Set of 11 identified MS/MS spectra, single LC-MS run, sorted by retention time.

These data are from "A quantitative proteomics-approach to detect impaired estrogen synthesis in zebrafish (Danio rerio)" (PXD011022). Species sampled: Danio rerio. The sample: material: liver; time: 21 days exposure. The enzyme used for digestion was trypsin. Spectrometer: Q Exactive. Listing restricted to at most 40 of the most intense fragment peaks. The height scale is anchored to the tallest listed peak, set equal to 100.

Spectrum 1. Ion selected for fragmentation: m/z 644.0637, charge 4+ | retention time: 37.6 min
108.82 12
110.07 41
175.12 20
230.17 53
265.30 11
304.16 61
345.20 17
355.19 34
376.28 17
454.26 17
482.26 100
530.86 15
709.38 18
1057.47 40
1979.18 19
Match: (+229.16)-DHINLPGFAGQHPLC(+57.02)GPNDER
Probability correct: 90%
Modified residues: a TMT 6/10/11-plex tag on the N-terminus and carbamidomethylation on C15 | Calculated mass: 2572.2444 Da | Error: -7.3 ppm
Labelled peaks: 110.07 [immonium H]; 175.12 [y1]; 230.17 [whole tag]; 304.16 [y2]; 345.20 [b1]; 355.19 [b4^2]; 454.26 [a2]; 482.26 [b2]; 709.38 [b4]; 1057.47 [y9]

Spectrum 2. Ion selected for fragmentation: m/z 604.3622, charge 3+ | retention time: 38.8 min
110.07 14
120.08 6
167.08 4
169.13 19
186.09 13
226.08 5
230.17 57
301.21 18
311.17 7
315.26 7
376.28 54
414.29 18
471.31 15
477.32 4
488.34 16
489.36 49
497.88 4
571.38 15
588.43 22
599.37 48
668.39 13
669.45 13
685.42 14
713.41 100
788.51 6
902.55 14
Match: (+229.16)-ALGQNPVNAEVLK(+229.16)
Probability correct: 99%
Modified residues: a TMT 6/10/11-plex tag on the N-terminus and a TMT 6/10/11-plex tag on K13 | Calculated mass: 1810.0718 Da | Error: -3.9 ppm
Labelled peaks: 186.09 [int GQ]; 230.17 [whole tag]; 301.21 [b1]; 311.17 [int NPV]; 376.28 [y1]; 414.29 [b2]; 471.31 [b3]; 489.36 [y2]; 571.38 [a4]; 588.43 [y3]; 599.37 [b4]; 685.42 [a5]; 713.41 [b5]; 788.51 [y5]; 902.55 [y6]

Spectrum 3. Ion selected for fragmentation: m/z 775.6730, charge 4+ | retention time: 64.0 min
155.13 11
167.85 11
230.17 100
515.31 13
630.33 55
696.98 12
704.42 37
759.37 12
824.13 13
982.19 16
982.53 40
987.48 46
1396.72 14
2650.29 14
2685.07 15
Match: (+229.16)-GVEDELDK(+229.16)YSESLK(+229.16)DAQEK(+229.16)
Probability correct: 90%
Modified residues: a TMT 6/10/11-plex tag on the N-terminus, a TMT 6/10/11-plex tag on K8, a TMT 6/10/11-plex tag on K14 and a TMT 6/10/11-plex tag on K19 | Calculated mass: 3098.6795 Da | Error: -5.3 ppm
Labelled peaks: 230.17 [whole tag]; 515.31 [b3]; 630.33 [b4]; 704.42 [y4]; 759.37 [b5]; 824.13 [y15^3]; 987.48 [b7]

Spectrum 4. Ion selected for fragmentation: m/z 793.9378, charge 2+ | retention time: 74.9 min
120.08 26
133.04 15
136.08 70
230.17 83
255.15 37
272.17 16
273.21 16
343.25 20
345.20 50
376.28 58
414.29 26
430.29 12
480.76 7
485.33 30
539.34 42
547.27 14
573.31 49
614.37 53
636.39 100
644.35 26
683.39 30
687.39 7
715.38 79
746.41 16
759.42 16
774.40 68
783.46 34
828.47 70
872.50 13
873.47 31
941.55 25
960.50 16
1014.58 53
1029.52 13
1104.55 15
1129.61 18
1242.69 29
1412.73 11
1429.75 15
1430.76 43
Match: (+229.16)-DLDAAILVGSMPR
Probability correct: 99%
Modified residues: a TMT 6/10/11-plex tag on the N-terminus | Calculated mass: 1585.8701 Da | Error: -5.7 ppm
Labelled peaks: 230.17 [whole tag]; 255.15 [y2-NH3]; 272.17 [y2]; 345.20 [b1]; 430.29 [a2]; 547.27 [y5]; 573.31 [b3]; 644.35 [b4]; 687.39 [a5]; 715.38 [b5]; 759.42 [y7]; 828.47 [b6]; 872.50 [y8]; 941.55 [b7]; 1014.58 [y10]; 1129.61 [y11]; 1242.69 [y12]
Apparently also in the isolation window: (+229.16)-LAAEC(+57.02)VSSGYSGALFPYK(+229.16) [z=3] - 376.28 [y1]; 414.29 [b2]; 485.33 [b3]; 539.34 [y2]; 614.37 [b4]; 636.39 [y3]; 774.40 [b5]; 783.46 [y4]; 873.47 [b6]; 960.50 [b7]; 1104.55 [b9]

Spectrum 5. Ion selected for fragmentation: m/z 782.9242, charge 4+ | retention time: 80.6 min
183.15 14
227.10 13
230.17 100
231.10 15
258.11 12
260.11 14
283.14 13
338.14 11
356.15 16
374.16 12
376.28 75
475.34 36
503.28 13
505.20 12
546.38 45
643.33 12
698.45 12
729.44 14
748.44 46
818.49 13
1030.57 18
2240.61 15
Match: (+42.01)-TTEMQEIAITEEK(+229.16)PLLPGQSDAVK(+229.16)
Probability correct: 90%
Modified residues: acetylation on the N-terminus, a TMT 6/10/11-plex tag on K13 and a TMT 6/10/11-plex tag on K24 | Calculated mass: 3127.6728 Da | Error: -1.6 ppm
Labelled peaks: 227.10 [b2-H2O]; 230.17 [whole tag]; 231.10 [int TE]; 258.11 [int QE]; 260.11 [int MQ]; 283.14 [int PGQ]; 356.15 [b3-H2O]; 374.16 [b3]; 376.28 [y1]; 475.34 [y2]; 505.20 [b4]; 546.38 [y3]; 748.44 [y5]; 1030.57 [y8]

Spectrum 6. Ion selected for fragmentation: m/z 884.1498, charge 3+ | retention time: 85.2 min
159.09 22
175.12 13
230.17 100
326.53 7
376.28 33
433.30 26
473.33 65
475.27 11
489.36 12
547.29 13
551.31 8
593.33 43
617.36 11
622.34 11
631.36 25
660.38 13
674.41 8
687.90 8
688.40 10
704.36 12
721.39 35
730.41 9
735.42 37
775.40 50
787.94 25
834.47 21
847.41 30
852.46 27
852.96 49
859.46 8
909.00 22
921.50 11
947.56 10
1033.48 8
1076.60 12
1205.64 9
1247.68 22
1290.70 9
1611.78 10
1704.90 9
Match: (+229.16)-STELDK(+229.16)ELAEELLQC(+57.02)GK(+229.16)
Probability correct: 99%
Modified residues: a TMT 6/10/11-plex tag on the N-terminus, a TMT 6/10/11-plex tag on K6, carbamidomethylation on C15 and a TMT 6/10/11-plex tag on K17 | Calculated mass: 2649.4504 Da | Error: -8.6 ppm
Labelled peaks: 230.17 [whole tag]; 376.28 [y1]; 433.30 [y2]; 547.29 [b3]; 593.33 [y3]; 631.36 [b7^2]; 660.38 [b4]; 687.90 [b8^2]; 688.40 [b8^2+i]; 704.36 [y4-NH3]; 721.39 [y4]; 775.40 [b5]; 787.94 [b10^2]; 834.47 [y5]; 852.46 [b11^2]; 852.96 [b11^2+i]; 909.00 [b12^2]; 947.56 [y6]; 1076.60 [y7]; 1205.64 [y8]
Apparently also in the isolation window: (+229.16)-TGSFLWPGFGENAR [z=2] - 175.12 [y1]; 475.27 [b3]; 622.34 [b4]; 735.42 [b5]; 847.41 [y8]; 921.50 [b6]; 1033.48 [y9]

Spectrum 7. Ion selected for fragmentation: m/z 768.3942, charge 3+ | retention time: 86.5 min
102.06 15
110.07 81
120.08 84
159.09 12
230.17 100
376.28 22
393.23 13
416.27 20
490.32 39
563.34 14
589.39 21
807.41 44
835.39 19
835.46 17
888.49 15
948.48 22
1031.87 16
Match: (+229.16)-SVFEDTENGFLMDVNK(+229.16)
Probability correct: 90%
Modified residues: a TMT 6/10/11-plex tag on the N-terminus and a TMT 6/10/11-plex tag on K16 | Calculated mass: 2302.1557 Da | Error: +2.2 ppm
Labelled peaks: 102.06 [immonium E]; 120.08 [immonium F]; 230.17 [whole tag]; 376.28 [y1]; 416.27 [b2]; 490.32 [y2]; 563.34 [b3]; 589.39 [y3]; 807.41 [b5]; 835.46 [y5]

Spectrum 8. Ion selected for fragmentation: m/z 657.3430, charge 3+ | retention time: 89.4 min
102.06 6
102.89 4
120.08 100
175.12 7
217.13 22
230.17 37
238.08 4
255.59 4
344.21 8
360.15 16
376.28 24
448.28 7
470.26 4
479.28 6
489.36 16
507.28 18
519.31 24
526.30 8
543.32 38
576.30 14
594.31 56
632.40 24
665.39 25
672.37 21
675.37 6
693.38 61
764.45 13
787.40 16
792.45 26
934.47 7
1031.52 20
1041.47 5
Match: (+229.16)-NYSVVFPFDEPLASR
Probability correct: 99%
Modified residues: a TMT 6/10/11-plex tag on the N-terminus | Calculated mass: 1969.0148 Da | Error: -3.9 ppm
Labelled peaks: 102.06 [immonium E]; 120.08 [immonium F]; 175.12 [y1]; 230.17 [whole tag]; 344.21 [b1]; 360.15 [int PFD]; 479.28 [a2]; 507.28 [b2]; 526.30 [y5-NH3]; 543.32 [y5]; 576.30 [b3-H2O]; 594.31 [b3]; 665.39 [a4]; 672.37 [y6]; 675.37 [b4-H2O]; 693.38 [b4]; 764.45 [a5]; 787.40 [y7]; 792.45 [b5]; 934.47 [y8]; 1031.52 [y9]

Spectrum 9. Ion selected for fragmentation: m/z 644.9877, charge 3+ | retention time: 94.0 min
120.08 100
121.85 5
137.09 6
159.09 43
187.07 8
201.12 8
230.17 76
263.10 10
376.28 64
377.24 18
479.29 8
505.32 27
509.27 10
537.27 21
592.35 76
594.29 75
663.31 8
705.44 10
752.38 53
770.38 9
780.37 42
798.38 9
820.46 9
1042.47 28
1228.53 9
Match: (+229.16)-FC(+57.02)GWFDADLSEK(+229.16)
Probability correct: 99%
Modified residues: a TMT 6/10/11-plex tag on the N-terminus, carbamidomethylation on C2 and a TMT 6/10/11-plex tag on K12 | Calculated mass: 1931.9493 Da | Error: -4.2 ppm
Labelled peaks: 120.08 [immonium F]; 159.09 [immonium W]; 187.07 [int DA]; 201.12 [int LS]; 230.17 [whole tag]; 263.10 [int FD]; 376.28 [y1]; 377.24 [b1]; 505.32 [y2]; 509.27 [a2]; 537.27 [b2]; 592.35 [y3]; 594.29 [b3]; 705.44 [y4]; 752.38 [a4]; 780.37 [b4]; 820.46 [y5]; 1042.47 [b6]; 1228.53 [b8]

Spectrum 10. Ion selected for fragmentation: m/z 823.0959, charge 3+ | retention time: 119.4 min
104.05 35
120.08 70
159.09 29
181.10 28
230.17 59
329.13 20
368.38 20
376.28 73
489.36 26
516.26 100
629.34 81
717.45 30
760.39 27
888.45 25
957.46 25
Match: (+229.16)-GNDIMQSMFPTLWNNIK(+229.16)
Probability correct: 90%
Modified residues: a TMT 6/10/11-plex tag on the N-terminus and a TMT 6/10/11-plex tag on K17 | Calculated mass: 2466.2805 Da | Error: -5.9 ppm
Labelled peaks: 104.05 [immonium M]; 120.08 [immonium F]; 159.09 [immonium W]; 230.17 [whole tag]; 376.28 [y1]; 489.36 [y2]; 516.26 [b3]; 629.34 [b4]; 717.45 [y4]; 760.39 [b5]; 888.45 [b6]; 957.46 [b7-H2O]

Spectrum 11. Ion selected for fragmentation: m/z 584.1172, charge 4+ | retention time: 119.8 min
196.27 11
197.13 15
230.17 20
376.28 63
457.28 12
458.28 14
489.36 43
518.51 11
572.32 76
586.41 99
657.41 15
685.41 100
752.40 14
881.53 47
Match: (+229.16)-DLNLPVVGSQIVGLIPLK(+229.16)
Probability correct: 90%
Modified residues: a TMT 6/10/11-plex tag on the N-terminus and a TMT 6/10/11-plex tag on K18 | Calculated mass: 2332.4499 Da | Error: -4.4 ppm
Labelled peaks: 197.13 [int PV]; 230.17 [whole tag]; 376.28 [y1]; 458.28 [b2]; 489.36 [y2]; 572.32 [b3]; 586.41 [y3]; 657.41 [a4]; 685.41 [b4]; 881.53 [b6]